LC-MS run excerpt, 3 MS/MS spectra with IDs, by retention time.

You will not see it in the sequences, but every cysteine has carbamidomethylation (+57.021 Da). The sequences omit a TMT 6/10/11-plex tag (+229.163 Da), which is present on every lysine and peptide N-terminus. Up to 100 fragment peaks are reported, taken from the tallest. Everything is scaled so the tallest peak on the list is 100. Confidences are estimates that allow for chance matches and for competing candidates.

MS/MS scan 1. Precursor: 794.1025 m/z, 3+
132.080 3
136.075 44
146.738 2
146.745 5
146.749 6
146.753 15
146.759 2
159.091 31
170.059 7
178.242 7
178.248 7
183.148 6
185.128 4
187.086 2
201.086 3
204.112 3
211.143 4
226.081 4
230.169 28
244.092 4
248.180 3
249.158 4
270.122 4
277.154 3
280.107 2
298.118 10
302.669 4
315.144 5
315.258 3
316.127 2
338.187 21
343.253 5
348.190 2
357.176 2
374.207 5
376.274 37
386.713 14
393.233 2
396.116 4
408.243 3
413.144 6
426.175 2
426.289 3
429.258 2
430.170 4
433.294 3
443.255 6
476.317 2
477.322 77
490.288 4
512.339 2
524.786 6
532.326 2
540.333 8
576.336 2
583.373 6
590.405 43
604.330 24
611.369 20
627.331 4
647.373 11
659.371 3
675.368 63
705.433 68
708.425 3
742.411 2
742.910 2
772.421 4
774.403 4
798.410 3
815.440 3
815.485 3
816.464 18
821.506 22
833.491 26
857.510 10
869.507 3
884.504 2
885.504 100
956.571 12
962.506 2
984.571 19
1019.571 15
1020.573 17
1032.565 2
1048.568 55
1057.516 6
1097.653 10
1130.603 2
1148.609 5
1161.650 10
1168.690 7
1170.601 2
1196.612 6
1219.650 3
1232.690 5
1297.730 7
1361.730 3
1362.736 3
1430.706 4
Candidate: LM[+15.9949]NAPLYLAEWQN[+0.9840]ITK
Confidence: almost certain
Molecular formula: C104[13C]8H176N22[15N]2O30S
Precursor neutral mass: 2379.286 Da
Peaks accounted for: {"376.274": "y1", "477.322": "y2", "590.405": "y3", "705.433": "y4", "833.491": "y5", "1019.571": "y6", "1148.609": "y7", "1219.650": "y8", "343.253": "b1", "490.288": "b2", "604.330": "b3", "675.368": "b4", "772.421": "b5", "885.504": "b6", "1048.568": "b7", "1161.650": "b8", "1232.690": "b9", "1361.730": "b10", "815.485": "y5-H2O", "816.464": "y5-NH3", "408.243": "y5-H2O²⁺", "1130.603": "y7-H2O", "426.289": "b2-CH4SO", "540.333": "b3-CH4SO", "611.369": "b4-CH4SO", "708.425": "b5-CH4SO", "821.506": "b6-CH4SO", "984.571": "b7-CH4SO", "1097.653": "b8-CH4SO", "1168.690": "b9-CH4SO", "1297.730": "b10-CH4SO", "315.258": "a1", "576.336": "a3", "647.373": "a4", "857.510": "a6", "1020.573": "a7", "183.148": "internal PL-CO", "185.128": "internal LA", "201.086": "internal AE", "211.143": "internal PL", "244.092": "internal QN[+0.9840]", "249.158": "internal LY-CO", "277.154": "internal LY", "298.118": "internal EW-H2O", "315.144": "internal WQ", "316.127": "internal EW", "348.190": "internal YLA", "357.176": "internal QN[+0.9840]I", "374.207": "internal PLY", "430.170": "internal WQN[+0.9840]", "136.075": "imm(Y)", "159.091": "imm(W)", "230.169": "cleaved tag", "1362.736": "b10 iso1"}

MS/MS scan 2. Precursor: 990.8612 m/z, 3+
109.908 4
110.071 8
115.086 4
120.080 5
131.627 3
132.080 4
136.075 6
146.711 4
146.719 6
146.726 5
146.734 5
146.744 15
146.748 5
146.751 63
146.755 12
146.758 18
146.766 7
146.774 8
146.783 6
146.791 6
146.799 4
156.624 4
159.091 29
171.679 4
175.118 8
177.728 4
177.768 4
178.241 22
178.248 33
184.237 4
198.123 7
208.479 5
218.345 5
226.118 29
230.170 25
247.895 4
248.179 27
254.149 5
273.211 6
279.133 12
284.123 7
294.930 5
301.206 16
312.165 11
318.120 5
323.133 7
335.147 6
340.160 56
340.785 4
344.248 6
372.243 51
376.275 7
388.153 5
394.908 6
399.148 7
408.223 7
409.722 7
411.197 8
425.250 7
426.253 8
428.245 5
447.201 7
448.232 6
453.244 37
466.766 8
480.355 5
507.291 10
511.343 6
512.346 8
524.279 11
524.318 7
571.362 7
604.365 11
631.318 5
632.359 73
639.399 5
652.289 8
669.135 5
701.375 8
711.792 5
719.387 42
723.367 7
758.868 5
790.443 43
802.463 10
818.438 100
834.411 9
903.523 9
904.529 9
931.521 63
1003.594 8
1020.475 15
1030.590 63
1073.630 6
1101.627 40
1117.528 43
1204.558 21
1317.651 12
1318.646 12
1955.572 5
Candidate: AAPYWIVAPQNLVLSPGEN[+0.9840]GTLICR at M+1
Confidence: highly likely
Molecular formula: C132[13C]4H214N33[15N]O38S
Precursor neutral mass: 2969.562 Da (M+1 peak)
Peaks accounted for: {"175.118": "y1", "335.147": "y2", "448.232": "y3", "719.387": "y6", "834.411": "y7", "1020.475": "y9", "1117.528": "y10", "1204.558": "y11", "1317.651": "y12", "301.206": "b1", "372.243": "b2", "632.359": "b4", "818.438": "b5", "931.521": "b6", "1030.590": "b7", "1101.627": "b8", "318.120": "y2-NH3", "701.375": "y6-H2O", "273.211": "a1", "344.248": "a2", "604.365": "a4", "790.443": "a5", "903.523": "a6", "1073.630": "a8", "198.123": "internal PQ-CO", "226.118": "internal PQ", "284.123": "internal PGE", "340.160": "internal PQN", "399.148": "internal PGEN[+0.9840]", "411.197": "internal APQN", "447.201": "internal PYW", "453.244": "internal PQNL", "136.075": "imm(Y)", "159.091": "imm(W)", "230.170": "cleaved tag", "904.529": "a6 iso1", "1318.646": "y12 iso1"}

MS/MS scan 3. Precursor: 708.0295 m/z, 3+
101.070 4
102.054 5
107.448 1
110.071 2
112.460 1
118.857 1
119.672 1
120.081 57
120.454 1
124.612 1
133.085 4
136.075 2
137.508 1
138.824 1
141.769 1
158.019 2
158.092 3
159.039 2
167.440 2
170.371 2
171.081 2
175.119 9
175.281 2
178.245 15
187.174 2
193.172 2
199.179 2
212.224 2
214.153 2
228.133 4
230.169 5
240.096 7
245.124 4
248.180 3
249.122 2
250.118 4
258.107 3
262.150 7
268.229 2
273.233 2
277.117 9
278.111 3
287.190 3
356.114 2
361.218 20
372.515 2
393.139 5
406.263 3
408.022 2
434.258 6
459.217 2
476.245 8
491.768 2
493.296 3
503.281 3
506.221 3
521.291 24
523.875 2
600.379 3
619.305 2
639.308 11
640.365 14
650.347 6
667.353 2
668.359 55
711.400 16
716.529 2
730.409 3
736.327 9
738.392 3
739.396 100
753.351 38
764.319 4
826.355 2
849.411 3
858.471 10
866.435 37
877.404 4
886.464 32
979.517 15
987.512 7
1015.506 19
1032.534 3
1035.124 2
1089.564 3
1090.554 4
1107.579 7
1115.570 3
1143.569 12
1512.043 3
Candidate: GFSFAFEQLLNYN[+0.9840]VSR
Confidence: almost certain
Molecular formula: C96[13C]4H145N22[15N]O28
Precursor neutral mass: 2121.067 Da
Peaks accounted for: {"175.119": "y1", "262.150": "y2", "361.218": "y3", "476.245": "y4", "639.308": "y5", "753.351": "y6", "866.435": "y7", "979.517": "y8", "1107.579": "y9", "287.190": "b1", "434.258": "b2", "521.291": "b3", "668.359": "b4", "739.396": "b5", "886.464": "b6", "1015.506": "b7", "1143.569": "b8", "158.092": "y1-NH3", "245.124": "y2-NH3", "459.217": "y4-NH3", "736.327": "y6-NH3", "849.411": "y7-NH3", "1089.564": "y9-H2O", "1090.554": "y9-NH3", "503.281": "b3-H2O", "650.347": "b4-H2O", "406.263": "a2", "493.296": "a3", "640.365": "a4", "711.400": "a5", "858.471": "a6", "987.512": "a7", "1115.570": "a8", "228.133": "internal LN", "240.096": "internal EQ-H2O", "249.122": "internal FE-CO", "250.118": "internal NY-CO", "258.107": "internal EQ", "277.117": "internal FE", "278.111": "internal NY", "393.139": "internal NYN[+0.9840]", "506.221": "internal LNYN[+0.9840]", "101.070": "imm(Q)", "102.054": "imm(E)", "120.081": "imm(F)", "136.075": "imm(Y)", "230.169": "cleaved tag"}

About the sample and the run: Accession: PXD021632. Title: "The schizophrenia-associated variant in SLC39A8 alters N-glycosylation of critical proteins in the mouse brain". Organism(s): Mus musculus. Sample details: material: cerebral cortex; time: adult; extract: N-glycopeptides (HILIC and multi-lectin enrichment, PNGase F deglycosylated); fraction: 14. Proteolysis: trypsin. Fragment spectra were generated by HCD and measured on Orbitrap Fusion Lumos.